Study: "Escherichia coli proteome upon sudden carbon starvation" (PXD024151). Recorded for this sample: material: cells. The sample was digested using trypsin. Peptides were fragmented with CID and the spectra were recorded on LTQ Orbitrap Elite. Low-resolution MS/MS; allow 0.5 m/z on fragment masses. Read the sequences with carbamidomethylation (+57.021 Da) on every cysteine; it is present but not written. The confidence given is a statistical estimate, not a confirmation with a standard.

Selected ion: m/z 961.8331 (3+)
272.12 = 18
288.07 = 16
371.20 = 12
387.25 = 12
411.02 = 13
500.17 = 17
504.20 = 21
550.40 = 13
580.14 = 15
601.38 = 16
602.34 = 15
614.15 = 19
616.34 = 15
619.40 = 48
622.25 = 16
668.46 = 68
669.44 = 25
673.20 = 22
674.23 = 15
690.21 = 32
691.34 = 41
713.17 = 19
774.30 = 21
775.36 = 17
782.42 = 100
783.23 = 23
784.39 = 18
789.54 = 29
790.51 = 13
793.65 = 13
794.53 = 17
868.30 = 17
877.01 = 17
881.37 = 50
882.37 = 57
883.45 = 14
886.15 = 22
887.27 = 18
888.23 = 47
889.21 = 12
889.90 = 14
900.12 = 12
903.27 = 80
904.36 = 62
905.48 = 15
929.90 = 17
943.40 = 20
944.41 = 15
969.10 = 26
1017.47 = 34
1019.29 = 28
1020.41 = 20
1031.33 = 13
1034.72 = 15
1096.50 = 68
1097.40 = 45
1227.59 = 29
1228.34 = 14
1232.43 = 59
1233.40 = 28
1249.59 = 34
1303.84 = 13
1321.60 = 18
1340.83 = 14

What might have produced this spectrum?
- LQQDEVSDSERQQLMQSVNPALVLR [99%]

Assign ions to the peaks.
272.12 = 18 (none)
288.07 = 16 (y2)
371.20 = 12 (none)
387.25 = 12 (y3)
411.02 = 13 (none)
500.17 = 17 (y4)
504.20 = 21 (none)
550.40 = 13 (none)
580.14 = 15 (none)
601.38 = 16 (none)
602.34 = 15 (none)
614.15 = 19 (b5)
616.34 = 15 (none)
619.40 = 48 (none)
622.25 = 16 (none)
668.46 = 68 (y6)
669.44 = 25 (y6 isotope)
673.20 = 22 (none)
674.23 = 15 (none)
690.21 = 32 (none)
691.34 = 41 (none)
713.17 = 19 (b6)
774.30 = 21 (none)
775.36 = 17 (none)
782.42 = 100 (y7)
783.23 = 23 (y7 isotope)
784.39 = 18 (none)
789.54 = 29 (none)
790.51 = 13 (none)
793.65 = 13 (none)
794.53 = 17 (none)
868.30 = 17 (none)
877.01 = 17 (y15 2+)
881.37 = 50 (y8)
882.37 = 57 (none)
883.45 = 14 (none)
886.15 = 22 (none)
887.27 = 18 (none)
888.23 = 47 (none)
889.21 = 12 (none)
889.90 = 14 (none)
900.12 = 12 (none)
903.27 = 80 (none)
904.36 = 62 (none)
905.48 = 15 (none)
929.90 = 17 (none)
943.40 = 20 (none)
944.41 = 15 (none)
969.10 = 26 (none)
1017.47 = 34 (none)
1019.29 = 28 (none)
1020.41 = 20 (none)
1031.33 = 13 (none)
1034.72 = 15 (none)
1096.50 = 68 (y10)
1097.40 = 45 (y10 isotope)
1227.59 = 29 (y11)
1228.34 = 14 (none)
1232.43 = 59 (none)
1233.40 = 28 (none)
1249.59 = 34 (b22 2+)
1303.84 = 13 (none)
1321.60 = 18 (y23 2+)
1340.83 = 14 (y12)

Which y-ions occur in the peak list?
y2, y3, y4, y6, y7, y8, y10, y11, y12, y15 and y23.

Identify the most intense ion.
m/z 782.42 is identified as y7, representing the last 7 residues (NPALVLR), charge 1+.